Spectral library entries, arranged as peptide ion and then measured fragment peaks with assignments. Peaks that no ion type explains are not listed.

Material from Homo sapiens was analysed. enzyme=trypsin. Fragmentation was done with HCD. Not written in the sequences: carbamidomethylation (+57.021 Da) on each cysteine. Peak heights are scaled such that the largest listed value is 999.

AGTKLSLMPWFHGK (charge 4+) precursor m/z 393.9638
101.0716 61 a2
104.0534 629 M immonium
110.0716 147 H immonium
120.0811 181 F immonium
129.0662 57 b2
129.1026 368 y1-H2O
130.0867 47 y1-NH3
147.1129 168 y1
159.0923 50 W immonium
173.1290 115 int(LS-CO)
201.1240 50 int(LS)
204.1348 152 y2
242.1859 35 int(KL)
256.1450 148 int(PW-CO)
257.8022 53 y6^3
284.1404 168 int(PW)
285.1352 136 int(FH)
341.1931 345 y3
386.2006 999 y6^2
442.3019 45 int(KLSL)
451.7235 40 y7^2
488.2603 401 y4
558.3279 125 b6
568.2693 62 int(PWFH)
653.3986 156 b7-H2O
671.4072 224 b7
674.3367 334 y5
771.3954 641 y6
Estimated probability: 0.99

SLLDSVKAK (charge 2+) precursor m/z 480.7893
129.1025 252 y1-H2O
130.0865 68 y1-NH3
147.1128 106 y1
173.1287 999 a2
201.1236 454 b2
218.1501 54 y2
229.1175 36 int(LD)
314.2080 35 b3
316.1528 31 int(LDS)
346.2462 79 y3
371.7299 28 y7-H2O^2
380.7313 158 y7^2
429.2381 29 b4
437.2740 50 y8^2
445.3128 30 y4
532.3466 185 y5
629.3644 31 y6-H2O
647.3727 442 y6
742.4464 33 y7-H2O
760.4574 658 y7
Estimated probability: 0.99

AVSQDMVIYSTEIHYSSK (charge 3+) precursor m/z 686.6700
110.0721 117 H immonium
129.1030 412 y1-H2O
136.0763 333 Y immonium
143.1181 999 a2
147.1132 121 y1
171.1133 457 b2
215.1392 125 int(EI-CO)
216.0975 155 int(SQ)
231.1171 84 int(MV)
243.1336 72 int(EI)
247.0753 105 int(DM)
251.1015 66 int(YS)
331.1245 411 int(SQD)
346.1422 314 int(DMV)
484.2422 232 y4
526.2629 102 y9^2
621.2994 363 y5
664.3301 99 y11^2
734.3865 86 y6
964.4787 283 y8
1051.5029 475 y9
1214.5599 754 y10
1327.6637 379 y11
Estimated probability: 0.99

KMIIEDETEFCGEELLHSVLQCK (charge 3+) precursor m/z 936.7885
101.1077 67 a1
110.0715 164 H immonium
120.0810 204 F immonium
129.1025 999 y1-H2O
133.0432 140 C(cam) immonium
147.1131 143 y1
217.1373 78 int(MI-CO)
243.1166 75 b2-NH3
245.1322 91 int(MI)
260.1432 198 b2
307.1440 563 y2
355.2169 119 b3-H2O
356.2028 75 b3-NH3
373.2275 403 b3
417.1928 95 y3-H2O
418.1760 133 y3-NH3
435.2027 215 y3
436.2267 243 y7^2
458.3168 113 a4
486.3117 281 b4
492.7692 66 y8^2
548.2871 286 y4
615.3552 144 b5
647.3557 135 y5
706.8659 80 y12^2
730.3821 133 b6
734.3885 505 y6
786.8812 99 y13^2
856.3649 76 b14^2
859.4258 103 b7
860.4185 176 y14^2
871.4482 598 y7
924.9366 70 y15^2
925.4382 98 y15^2+i
930.7789 71 precursor-H2O^3
931.1117 227 precursor-NH3^3
960.4730 64 b8
975.4598 111 y16^2
984.5311 263 y8
1037.9781 70 b17^2
1039.9825 105 y17^2
1089.5150 198 b9
1097.4961 170 y18^2
1097.6167 137 y9
1162.0171 222 y19^2
1162.5183 361 y19^2+i
1218.5587 264 y20^2
1226.6595 114 y10
1236.5854 156 b10
1275.1005 138 y21^2
1275.6021 257 y21^2+i
1340.6198 79 y22^2
1412.7245 121 y12
Estimated probability: 0.99